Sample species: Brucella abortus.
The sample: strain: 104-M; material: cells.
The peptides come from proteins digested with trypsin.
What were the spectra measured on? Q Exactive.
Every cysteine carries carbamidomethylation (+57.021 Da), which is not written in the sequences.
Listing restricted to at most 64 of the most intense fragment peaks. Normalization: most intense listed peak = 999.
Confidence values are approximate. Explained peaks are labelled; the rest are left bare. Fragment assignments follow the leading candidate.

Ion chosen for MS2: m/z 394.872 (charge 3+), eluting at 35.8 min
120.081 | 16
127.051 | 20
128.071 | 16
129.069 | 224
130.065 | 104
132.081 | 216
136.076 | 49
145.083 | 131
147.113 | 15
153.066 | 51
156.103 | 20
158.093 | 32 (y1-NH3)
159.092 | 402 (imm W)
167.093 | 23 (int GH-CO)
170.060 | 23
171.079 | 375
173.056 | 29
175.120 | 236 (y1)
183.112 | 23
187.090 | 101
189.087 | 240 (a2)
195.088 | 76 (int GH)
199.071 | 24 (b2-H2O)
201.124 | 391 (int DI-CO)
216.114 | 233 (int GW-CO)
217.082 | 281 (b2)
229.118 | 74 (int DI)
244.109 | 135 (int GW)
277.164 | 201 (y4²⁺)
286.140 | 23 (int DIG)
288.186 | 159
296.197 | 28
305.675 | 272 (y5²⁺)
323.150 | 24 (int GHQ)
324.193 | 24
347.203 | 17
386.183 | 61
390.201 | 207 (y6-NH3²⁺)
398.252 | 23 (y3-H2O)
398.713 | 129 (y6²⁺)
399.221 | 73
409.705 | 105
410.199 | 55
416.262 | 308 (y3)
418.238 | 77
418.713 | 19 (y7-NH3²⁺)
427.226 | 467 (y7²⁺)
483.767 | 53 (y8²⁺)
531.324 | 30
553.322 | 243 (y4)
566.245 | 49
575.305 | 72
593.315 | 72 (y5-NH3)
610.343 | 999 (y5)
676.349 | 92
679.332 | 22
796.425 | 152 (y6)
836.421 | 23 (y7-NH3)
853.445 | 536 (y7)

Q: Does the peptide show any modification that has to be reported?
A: None to report.

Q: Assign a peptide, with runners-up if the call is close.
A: TDIGWGHQIR - confident, 99%